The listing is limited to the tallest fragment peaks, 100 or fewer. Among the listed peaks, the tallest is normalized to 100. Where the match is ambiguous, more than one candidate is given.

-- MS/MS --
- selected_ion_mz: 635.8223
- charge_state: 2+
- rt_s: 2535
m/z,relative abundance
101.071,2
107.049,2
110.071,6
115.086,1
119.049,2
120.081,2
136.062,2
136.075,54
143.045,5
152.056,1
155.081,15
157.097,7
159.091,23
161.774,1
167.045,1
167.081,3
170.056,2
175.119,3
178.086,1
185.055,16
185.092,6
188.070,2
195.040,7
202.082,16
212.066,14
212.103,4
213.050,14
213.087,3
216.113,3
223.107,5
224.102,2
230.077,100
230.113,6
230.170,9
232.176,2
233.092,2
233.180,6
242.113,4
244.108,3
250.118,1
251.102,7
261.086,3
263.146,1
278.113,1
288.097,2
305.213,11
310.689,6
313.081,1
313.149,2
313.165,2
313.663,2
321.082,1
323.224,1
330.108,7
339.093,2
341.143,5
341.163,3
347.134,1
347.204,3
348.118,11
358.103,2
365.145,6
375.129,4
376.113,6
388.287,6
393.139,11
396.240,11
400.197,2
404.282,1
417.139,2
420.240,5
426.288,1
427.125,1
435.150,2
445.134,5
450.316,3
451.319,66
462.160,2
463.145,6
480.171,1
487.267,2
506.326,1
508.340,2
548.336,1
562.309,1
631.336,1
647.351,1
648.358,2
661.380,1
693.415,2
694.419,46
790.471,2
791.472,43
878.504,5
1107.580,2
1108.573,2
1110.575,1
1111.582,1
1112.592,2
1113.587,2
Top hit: DNYSPGWK(tmtpro)
P(correct): 95%
PTMs: a TMTpro tag on K8; Explained intensity: 72%; From protein: Bifunctional glutamate/proline--tRNA ligase (EPRS1, P07814); Protein positions: 1347-1354; Neutral mass: 1269.630 Da
Identified fragments:
mz,ion
136.075,imm(Y)
155.081,int. PG
157.097,int. SP-CO
159.091,imm(W)
167.081,int. SP-H2O
185.092,int. SP
202.082,a2
212.066,b2-H2O
213.050,b2-NH3
216.113,int. GW-CO
223.107,int. YS-CO
224.102,int. SPG-H2O
230.077,b2
233.092,int. YS-H2O
242.113,int. SPG
244.108,int. GW
250.118,int. NY-CO
251.102,int. YS
278.113,int. NY
305.213,tag ion
365.145,a3
375.129,b3-H2O
376.113,b3-NH3
393.139,b3
396.240,y4²⁺
451.319,y1
462.160,b4-H2O
463.145,b4-NH3
480.171,b4
694.419,y3
791.472,y4
878.504,y5

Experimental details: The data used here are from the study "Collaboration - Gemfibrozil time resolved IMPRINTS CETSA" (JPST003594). The sample derives from Homo sapiens. Protein digestion was performed with trypsin. Spectra were recorded on Q Exactive using HCD fragmentation.